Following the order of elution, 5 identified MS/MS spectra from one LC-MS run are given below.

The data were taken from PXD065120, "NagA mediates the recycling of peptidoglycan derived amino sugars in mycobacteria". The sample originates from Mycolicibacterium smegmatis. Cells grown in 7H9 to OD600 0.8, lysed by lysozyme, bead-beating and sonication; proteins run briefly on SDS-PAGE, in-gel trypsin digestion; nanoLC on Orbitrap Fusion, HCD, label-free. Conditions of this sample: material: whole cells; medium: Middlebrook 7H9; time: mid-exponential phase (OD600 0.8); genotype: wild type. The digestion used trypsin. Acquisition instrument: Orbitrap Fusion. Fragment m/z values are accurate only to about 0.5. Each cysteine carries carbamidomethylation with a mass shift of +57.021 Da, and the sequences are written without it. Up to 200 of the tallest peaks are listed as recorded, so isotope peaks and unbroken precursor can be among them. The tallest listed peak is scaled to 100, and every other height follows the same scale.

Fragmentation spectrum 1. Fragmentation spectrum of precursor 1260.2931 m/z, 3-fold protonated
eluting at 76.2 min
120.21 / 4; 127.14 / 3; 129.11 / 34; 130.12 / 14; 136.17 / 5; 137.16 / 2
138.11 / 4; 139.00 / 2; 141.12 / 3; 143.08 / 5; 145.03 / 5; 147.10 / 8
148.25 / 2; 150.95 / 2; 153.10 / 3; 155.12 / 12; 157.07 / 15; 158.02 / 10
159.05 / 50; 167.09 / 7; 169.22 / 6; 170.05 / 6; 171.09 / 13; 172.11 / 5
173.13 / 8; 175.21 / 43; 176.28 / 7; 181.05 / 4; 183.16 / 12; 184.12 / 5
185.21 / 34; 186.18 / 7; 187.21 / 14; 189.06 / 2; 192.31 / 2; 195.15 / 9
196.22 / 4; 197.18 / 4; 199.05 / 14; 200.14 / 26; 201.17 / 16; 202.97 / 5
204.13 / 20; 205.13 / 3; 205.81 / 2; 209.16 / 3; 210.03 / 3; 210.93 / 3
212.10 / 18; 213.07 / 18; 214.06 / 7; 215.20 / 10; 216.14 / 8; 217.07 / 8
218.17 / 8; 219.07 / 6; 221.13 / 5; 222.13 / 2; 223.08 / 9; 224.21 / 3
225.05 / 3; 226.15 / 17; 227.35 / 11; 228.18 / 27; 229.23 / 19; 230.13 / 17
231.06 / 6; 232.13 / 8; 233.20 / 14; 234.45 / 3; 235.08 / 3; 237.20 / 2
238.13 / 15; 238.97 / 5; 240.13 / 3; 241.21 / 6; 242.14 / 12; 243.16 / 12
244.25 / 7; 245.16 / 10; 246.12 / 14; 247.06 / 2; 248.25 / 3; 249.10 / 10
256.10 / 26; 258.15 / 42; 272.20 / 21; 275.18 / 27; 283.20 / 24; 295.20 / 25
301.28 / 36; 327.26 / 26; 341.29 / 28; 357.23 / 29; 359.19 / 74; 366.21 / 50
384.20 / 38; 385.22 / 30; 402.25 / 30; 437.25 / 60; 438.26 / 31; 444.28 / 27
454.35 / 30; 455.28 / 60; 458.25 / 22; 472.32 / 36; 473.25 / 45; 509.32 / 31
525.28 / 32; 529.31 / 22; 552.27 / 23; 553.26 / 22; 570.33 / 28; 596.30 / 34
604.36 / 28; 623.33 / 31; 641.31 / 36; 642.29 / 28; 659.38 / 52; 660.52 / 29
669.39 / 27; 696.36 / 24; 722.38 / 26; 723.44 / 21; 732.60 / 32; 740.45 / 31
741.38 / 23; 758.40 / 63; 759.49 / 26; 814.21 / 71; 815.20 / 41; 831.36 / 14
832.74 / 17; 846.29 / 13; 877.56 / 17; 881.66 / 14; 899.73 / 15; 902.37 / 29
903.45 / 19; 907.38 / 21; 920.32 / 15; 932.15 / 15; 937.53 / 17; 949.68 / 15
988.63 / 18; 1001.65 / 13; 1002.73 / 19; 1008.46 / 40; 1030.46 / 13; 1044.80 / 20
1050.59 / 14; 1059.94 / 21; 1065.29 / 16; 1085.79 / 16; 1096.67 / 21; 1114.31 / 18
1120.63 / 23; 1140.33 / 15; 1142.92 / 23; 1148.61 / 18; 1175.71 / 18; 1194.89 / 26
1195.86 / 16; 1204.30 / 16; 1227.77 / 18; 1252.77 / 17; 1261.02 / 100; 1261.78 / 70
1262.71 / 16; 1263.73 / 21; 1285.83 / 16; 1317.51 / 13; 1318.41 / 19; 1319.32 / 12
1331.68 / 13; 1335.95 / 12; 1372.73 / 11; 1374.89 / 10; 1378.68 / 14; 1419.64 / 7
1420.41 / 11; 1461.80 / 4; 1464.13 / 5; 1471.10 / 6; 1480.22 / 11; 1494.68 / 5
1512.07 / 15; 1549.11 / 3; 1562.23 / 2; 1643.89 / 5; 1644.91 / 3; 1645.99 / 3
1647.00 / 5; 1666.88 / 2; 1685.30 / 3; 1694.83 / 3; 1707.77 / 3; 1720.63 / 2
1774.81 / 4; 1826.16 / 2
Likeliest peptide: AGATTAWVPSPTAATLHAM(ox)HYHQVDVFAVQSELAGK [90%]
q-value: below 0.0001 | Source protein: Malate synthase G (glcB, I7FMS9) | Position in protein: 538-573 | Stretches of unproven order: A1-G2, P9-V24, V26-A28, S31-L33
Annotation: 758.40 b8; 455.28 b6-H2O; 659.38 b7; 159.05 imm(W); 473.25 b6; 384.20 b5-H2O; 301.28 b4; 641.31 b7-H2O; 129.11 b2; 732.60 y7; 740.45 b8-H2O; 402.25 b5; 660.52 b7 iso1; 604.36 y6; 275.18 y3; 759.49 b8 iso1; 200.14 b3; 283.20 b4-H2O; 1263.73 y12; 204.13 y2; 1148.61 y11; 831.36 y8; 147.10 y1; 136.17 imm(Y); 138.11 y3^2; 120.21 imm(F); 1826.16 y34^2

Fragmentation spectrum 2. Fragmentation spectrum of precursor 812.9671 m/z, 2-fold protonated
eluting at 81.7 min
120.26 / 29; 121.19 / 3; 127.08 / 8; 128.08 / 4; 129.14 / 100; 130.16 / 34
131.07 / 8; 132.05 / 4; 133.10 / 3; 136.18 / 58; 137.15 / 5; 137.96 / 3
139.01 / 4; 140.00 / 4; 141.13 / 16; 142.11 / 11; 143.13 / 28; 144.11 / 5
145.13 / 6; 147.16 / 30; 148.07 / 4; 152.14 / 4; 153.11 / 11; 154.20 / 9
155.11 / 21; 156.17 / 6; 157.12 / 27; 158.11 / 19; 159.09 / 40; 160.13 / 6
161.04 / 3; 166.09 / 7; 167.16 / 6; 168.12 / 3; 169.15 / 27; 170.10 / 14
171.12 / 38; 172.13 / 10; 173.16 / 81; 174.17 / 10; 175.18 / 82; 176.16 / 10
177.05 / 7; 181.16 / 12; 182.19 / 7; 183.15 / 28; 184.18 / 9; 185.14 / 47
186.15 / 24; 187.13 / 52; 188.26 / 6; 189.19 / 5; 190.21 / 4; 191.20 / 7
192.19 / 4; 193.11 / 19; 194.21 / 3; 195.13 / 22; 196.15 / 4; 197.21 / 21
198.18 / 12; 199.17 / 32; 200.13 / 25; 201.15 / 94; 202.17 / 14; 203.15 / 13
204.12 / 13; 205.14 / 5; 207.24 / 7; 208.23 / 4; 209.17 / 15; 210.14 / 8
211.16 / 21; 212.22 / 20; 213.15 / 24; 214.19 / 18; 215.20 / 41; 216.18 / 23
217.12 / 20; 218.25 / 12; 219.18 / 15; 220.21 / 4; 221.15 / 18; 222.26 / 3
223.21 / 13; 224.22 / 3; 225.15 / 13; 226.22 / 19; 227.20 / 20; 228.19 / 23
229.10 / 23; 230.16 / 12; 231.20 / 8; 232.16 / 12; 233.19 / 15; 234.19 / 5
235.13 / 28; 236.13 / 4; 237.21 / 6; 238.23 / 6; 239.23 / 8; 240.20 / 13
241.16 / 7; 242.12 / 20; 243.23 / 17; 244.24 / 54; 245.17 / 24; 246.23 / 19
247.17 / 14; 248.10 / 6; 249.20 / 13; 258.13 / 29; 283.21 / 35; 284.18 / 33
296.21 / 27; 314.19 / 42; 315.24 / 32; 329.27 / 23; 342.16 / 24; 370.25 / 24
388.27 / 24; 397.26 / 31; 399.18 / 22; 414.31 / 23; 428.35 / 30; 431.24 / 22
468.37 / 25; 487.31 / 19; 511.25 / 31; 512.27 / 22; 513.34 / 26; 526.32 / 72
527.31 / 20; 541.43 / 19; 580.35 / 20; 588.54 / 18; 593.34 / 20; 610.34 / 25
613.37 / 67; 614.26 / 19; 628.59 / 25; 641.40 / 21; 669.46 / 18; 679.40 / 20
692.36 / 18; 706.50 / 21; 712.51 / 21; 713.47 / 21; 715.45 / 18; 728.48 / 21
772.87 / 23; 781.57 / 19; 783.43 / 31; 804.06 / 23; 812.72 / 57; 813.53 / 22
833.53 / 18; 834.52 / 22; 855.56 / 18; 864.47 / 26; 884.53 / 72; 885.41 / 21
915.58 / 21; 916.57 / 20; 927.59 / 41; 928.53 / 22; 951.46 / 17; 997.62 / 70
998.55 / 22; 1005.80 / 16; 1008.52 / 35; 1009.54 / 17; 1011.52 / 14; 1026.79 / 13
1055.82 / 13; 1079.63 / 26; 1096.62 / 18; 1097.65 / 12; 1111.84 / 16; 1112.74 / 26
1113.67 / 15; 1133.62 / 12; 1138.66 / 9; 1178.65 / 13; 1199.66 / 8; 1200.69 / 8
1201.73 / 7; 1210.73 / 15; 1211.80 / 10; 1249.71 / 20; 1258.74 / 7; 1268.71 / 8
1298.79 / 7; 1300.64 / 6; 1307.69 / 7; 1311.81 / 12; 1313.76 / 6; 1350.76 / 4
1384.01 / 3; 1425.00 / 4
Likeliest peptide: TVLTNVLTAVSPGQPK [99%]
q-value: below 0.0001 | Source protein: Putative ESX-1 scaffolding and assembly protein SaeC (saeC, A0QNH6) | Position in protein: 247-262 | Stretches of unproven order: T1-V2, P12-Q14
Annotation: 129.14 y1-H2O; 201.15 b2; 173.16 a2; 884.53 y9; 526.32 y5; 997.62 y10; 613.37 y6; 244.24 y2; 314.19 b3; 511.25 b5-H2O; 783.43 y8; 397.26 b4-H2O; 147.16 y1; 183.15 b2-H2O; 296.21 b3-H2O; 1079.63 y11-NH3; 610.34 b6-H2O; 804.06 p-H2O^2; 998.55 y10 iso1; 713.47 a7; 712.51 y7; 885.41 y9 iso1; 527.31 y5 iso1; 227.20 y2-NH3; 614.26 y6 iso1; 226.22 y2-H2O; 1096.62 y11; 1210.73 y12; 1311.81 y13; 1097.65 y11 iso1; 1211.80 y12 iso1

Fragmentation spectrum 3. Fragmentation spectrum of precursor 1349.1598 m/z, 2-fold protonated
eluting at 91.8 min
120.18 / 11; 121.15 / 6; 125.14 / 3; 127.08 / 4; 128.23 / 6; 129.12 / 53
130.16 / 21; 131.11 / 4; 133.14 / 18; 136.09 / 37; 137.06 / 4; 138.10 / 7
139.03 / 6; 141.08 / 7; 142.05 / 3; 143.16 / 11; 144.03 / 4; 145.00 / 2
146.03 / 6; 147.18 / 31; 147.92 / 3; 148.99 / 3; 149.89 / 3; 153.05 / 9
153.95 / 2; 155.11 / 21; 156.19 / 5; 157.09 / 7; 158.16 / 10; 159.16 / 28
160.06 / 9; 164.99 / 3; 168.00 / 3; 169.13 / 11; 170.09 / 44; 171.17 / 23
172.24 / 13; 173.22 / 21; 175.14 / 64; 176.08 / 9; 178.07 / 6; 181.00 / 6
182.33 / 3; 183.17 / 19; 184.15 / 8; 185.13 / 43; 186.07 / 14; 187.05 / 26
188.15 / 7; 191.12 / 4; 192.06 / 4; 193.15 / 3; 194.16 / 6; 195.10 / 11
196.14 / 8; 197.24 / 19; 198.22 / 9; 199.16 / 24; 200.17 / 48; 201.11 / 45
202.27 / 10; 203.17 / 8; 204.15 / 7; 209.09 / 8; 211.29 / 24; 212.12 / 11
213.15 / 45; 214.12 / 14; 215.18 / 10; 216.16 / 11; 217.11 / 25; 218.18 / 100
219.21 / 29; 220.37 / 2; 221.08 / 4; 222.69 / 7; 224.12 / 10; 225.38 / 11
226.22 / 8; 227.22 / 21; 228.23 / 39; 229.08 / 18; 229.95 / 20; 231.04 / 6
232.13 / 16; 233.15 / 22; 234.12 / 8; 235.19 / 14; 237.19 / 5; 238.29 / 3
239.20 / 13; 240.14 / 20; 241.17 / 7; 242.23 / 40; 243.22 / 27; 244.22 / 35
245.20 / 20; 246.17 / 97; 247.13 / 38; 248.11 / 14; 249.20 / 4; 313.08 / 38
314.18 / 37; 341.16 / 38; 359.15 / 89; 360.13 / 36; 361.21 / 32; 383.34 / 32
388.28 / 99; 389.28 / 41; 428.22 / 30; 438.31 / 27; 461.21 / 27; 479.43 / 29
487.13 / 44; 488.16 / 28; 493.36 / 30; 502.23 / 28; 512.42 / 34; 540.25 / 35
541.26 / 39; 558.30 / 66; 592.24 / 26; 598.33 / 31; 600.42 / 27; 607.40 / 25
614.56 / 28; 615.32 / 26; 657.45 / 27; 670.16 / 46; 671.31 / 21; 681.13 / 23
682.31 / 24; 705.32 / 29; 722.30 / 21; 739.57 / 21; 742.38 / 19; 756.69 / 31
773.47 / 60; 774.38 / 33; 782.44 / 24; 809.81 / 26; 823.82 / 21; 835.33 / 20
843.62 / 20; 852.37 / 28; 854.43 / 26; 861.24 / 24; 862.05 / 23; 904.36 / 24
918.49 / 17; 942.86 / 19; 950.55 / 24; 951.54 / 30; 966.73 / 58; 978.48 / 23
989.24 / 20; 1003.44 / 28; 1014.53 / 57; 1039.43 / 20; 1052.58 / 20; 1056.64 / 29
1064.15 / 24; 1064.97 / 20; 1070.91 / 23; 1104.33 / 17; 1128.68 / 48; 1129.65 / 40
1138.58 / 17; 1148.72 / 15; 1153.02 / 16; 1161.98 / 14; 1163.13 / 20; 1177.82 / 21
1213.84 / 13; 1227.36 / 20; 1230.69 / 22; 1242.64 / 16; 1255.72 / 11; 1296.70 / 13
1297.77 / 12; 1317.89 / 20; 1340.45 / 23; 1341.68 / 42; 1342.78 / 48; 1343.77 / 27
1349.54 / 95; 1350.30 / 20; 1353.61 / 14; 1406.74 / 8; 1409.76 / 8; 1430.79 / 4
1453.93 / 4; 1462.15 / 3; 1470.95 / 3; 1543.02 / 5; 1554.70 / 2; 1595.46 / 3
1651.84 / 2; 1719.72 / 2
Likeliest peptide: NMIQAFFLDM(ox)QTINGGGSRPDGIAK [99%]
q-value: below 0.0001 | Source protein: 3-hydroxyacyl-CoA dehydrogenase (MSMEG_5720, A0R465) | Position in protein: 298-322 | Stretches of unproven order: N1-M2, L8-Q11, T12-I13, S18-R19, P20-D21, G22-I23
Annotation: 218.18 y2; 388.28 y4; 246.17 b2; 359.15 b3; 558.30 b5; 1014.53 y11; 129.12 y1-H2O; 1342.78 y14; 1128.68 y12; 200.17 y2-H2O; 487.13 b4; 1129.65 y12 iso1; 541.26 b5-NH3; 341.16 b3-H2O; 540.25 b5-H2O; 147.18 y1; 705.32 b6; 852.37 b7; 600.42 y6; 1343.77 y14 iso1; 1340.45 p-H2O^2; 843.62 y8; 835.33 b7-NH3; 1052.58 a9; 120.18 imm(F)

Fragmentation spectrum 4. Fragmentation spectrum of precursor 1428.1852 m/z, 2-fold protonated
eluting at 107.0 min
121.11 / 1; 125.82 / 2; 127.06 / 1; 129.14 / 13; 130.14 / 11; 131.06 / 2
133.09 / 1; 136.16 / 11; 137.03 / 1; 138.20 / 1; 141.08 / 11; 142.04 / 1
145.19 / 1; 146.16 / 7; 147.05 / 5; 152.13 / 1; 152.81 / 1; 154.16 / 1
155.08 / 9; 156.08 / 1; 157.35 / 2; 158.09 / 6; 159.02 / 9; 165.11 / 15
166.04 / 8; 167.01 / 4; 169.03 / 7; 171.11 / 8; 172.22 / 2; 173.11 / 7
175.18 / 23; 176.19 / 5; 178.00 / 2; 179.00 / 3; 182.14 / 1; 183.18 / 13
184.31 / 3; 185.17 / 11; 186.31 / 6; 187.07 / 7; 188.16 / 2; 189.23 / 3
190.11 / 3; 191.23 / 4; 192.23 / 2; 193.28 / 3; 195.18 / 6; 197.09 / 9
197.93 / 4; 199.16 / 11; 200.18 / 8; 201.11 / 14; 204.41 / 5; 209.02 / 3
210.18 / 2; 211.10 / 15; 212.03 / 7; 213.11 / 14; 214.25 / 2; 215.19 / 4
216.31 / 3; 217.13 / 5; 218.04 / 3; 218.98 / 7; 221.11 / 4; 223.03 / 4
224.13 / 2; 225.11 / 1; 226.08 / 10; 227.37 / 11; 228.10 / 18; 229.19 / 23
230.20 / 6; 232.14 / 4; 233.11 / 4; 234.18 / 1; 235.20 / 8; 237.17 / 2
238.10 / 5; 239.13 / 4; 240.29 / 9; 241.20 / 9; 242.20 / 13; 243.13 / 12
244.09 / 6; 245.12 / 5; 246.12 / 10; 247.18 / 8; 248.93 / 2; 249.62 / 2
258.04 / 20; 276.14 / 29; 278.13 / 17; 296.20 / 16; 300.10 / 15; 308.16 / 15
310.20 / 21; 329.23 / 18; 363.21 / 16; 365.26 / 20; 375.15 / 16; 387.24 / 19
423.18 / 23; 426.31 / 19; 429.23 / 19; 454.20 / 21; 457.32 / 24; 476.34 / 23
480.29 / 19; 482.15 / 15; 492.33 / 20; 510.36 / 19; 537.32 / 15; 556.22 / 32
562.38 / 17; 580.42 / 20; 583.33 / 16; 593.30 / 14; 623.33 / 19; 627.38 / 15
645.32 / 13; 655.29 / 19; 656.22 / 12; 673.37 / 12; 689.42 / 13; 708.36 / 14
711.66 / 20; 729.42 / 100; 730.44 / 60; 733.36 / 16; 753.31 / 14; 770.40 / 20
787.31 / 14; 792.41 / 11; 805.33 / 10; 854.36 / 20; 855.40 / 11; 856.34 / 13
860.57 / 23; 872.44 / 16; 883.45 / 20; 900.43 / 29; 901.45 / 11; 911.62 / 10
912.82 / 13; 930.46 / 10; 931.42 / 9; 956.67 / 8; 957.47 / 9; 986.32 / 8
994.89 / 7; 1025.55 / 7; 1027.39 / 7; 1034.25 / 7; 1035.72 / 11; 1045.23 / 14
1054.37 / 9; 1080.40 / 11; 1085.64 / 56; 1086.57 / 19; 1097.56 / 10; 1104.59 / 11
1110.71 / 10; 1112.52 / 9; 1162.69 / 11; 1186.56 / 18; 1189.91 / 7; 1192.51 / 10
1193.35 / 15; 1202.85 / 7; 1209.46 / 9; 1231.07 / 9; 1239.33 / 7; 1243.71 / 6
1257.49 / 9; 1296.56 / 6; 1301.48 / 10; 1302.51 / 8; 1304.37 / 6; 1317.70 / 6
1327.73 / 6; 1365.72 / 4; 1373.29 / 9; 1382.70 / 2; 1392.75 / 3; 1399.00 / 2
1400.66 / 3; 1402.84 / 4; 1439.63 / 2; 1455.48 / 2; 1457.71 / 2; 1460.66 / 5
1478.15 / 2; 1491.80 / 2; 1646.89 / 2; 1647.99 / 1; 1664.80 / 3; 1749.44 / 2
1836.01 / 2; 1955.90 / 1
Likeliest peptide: FCDSYNLPLVFVVDTPGAMPGVAEEK [99%]
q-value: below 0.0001 | Source protein: Propionyl-CoA carboxylase beta chain (MSMEG_6391, A0R616) | Position in protein: 348-373 | Stretches of unproven order: F1-C2, P8-L9, V10-V12, V13-D14, P16-A18, P20-V22, A23-E24, E25-K26
Annotation: 729.42 y7; 730.44 y7 iso1; 1085.64 y11; 276.14 y2; 900.43 b7; 476.34 y4; 423.18 b3; 860.57 y8; 492.33 b4-H2O; 770.40 b6-NH3; 883.45 b7-NH3; 510.36 b4; 1086.57 y11 iso1; 387.24 y3-H2O; 655.29 b5-H2O; 1186.56 y12; 872.44 a7; 308.16 b2; 787.31 b6; 645.32 a5; 129.14 y1-H2O; 673.37 b5; 901.45 b7 iso1; 136.16 imm(Y); 1110.71 b9; 1400.66 y14; 1382.70 y14-H2O

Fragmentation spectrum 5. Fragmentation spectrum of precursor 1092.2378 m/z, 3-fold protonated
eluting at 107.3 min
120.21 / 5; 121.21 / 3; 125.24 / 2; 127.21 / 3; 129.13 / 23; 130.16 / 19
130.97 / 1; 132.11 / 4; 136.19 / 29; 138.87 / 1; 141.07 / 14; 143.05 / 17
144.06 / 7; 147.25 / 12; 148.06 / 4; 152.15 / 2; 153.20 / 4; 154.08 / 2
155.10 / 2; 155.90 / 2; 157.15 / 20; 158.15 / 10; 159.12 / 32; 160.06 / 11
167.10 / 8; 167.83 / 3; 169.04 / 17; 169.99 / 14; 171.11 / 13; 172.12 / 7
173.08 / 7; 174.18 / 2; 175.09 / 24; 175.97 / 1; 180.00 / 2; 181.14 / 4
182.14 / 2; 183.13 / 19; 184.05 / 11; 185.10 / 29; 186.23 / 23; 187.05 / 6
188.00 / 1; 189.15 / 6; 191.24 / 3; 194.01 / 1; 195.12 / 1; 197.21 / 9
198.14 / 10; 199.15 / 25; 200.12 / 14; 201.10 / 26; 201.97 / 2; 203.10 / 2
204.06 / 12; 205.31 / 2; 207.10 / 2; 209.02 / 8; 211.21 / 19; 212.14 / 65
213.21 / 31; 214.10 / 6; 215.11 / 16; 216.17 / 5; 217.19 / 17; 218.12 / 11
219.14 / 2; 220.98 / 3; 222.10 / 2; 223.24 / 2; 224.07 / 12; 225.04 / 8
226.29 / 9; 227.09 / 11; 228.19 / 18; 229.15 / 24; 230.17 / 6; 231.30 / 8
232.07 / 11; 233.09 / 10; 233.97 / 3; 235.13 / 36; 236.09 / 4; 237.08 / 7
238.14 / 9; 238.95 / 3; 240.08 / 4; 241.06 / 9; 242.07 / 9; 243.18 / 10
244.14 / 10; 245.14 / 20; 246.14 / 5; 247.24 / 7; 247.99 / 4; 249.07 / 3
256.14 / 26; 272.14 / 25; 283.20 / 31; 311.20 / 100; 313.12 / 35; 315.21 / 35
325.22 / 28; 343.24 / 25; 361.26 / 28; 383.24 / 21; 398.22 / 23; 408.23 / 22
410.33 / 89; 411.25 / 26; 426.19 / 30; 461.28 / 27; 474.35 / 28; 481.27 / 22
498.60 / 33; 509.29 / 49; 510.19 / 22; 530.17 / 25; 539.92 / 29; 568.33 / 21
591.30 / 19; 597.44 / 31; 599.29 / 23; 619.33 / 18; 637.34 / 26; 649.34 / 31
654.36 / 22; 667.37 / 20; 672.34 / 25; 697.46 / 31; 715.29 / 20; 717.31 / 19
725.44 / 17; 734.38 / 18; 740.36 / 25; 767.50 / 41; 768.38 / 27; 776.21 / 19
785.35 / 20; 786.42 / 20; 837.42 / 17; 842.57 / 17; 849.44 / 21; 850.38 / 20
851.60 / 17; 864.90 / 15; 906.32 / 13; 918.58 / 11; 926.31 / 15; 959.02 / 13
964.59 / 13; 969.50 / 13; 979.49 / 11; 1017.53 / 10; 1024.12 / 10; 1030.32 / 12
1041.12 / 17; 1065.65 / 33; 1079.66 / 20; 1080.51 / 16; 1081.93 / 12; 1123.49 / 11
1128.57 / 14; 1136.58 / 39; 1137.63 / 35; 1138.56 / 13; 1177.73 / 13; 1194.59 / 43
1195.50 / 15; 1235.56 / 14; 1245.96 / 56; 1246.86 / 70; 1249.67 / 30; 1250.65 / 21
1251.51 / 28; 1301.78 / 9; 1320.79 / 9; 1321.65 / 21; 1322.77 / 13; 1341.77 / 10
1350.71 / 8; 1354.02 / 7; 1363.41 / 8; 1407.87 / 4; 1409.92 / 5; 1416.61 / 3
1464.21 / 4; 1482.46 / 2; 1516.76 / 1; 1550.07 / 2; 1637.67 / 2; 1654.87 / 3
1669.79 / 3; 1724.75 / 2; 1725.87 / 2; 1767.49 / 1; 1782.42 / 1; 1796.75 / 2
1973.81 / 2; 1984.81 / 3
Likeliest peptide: AALSTGNGLPNVVVTGVAMTTALATDAESTWKK [90%]
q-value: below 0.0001 | Source protein: 3-oxoacyl-[acyl-carrier-protein] synthase 2 (MSMEG_4328, A0R0B5) | Position in protein: 2-34 | Stretches of unproven order: T5-G8, P10-V13, V14-V17, A18-T21, A27-E28, S29-T30, W31-K32
Annotation: 1245.96 y24^2; 1194.59 b13; 1136.58 y10; 315.21 a4; 1137.63 y10 iso1; 1065.65 y9; 159.12 imm(W); 649.34 y5; 1249.67 y11; 325.22 b4-H2O or y5^2; 461.28 y3; 256.14 b3; 343.24 b4; 672.34 b8; 654.36 b8-H2O; 849.44 y7; 1250.65 y11 iso1; 785.35 b9; 776.21 b17^2; 228.19 a3; 143.05 b2; 1041.12 y20^2; 1195.50 b13 iso1; 964.59 y8; 147.25 y1; 918.58 b20-H2O^2; 979.49 b11-NH3; 1320.79 y12; 238.14 b3-H2O; 231.30 y3^2; 1724.75 y16; 1725.87 y16 iso1